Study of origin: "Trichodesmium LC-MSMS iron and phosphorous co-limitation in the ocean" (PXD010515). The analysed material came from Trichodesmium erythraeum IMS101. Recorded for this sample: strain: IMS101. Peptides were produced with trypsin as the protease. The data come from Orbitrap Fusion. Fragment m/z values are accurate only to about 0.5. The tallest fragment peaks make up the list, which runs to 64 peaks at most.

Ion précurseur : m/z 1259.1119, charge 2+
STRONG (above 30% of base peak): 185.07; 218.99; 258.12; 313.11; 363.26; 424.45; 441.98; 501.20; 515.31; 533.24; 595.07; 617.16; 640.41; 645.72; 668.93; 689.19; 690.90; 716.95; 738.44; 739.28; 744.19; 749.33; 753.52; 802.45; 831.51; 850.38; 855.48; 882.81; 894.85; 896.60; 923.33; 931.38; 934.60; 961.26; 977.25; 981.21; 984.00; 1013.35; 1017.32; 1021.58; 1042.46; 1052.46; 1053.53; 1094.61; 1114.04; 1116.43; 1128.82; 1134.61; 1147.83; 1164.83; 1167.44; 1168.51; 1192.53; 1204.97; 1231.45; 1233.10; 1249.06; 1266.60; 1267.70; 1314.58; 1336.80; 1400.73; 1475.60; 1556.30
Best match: VLGM[Oxidation]VDGC[Carbamidomethyl]LLIVDANEGPM[Oxidation]PQTR
Reliability: 90%
Other candidates: none found
Monoisotopic mass: 2516.2073 Da | Precursor mass error: +0.8 ppm | Backbone bonds with an ion: 6 of 22 | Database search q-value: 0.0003 | From protein: Large ribosomal subunit assembly factor BipA (bipA, Q10WE5) | Location: 88-110 | Precursor neutral mass: 2516.209 Da | Residues whose order the peaks leave open: V1-L9, L10-V12, A14-N15, G17-M19, P20-R23
Matched peaks:
185.07 → a2
501.20 → y4
802.45 → y7
931.38 → y8
961.26 → b9
1116.43 → y10
1231.45 → y11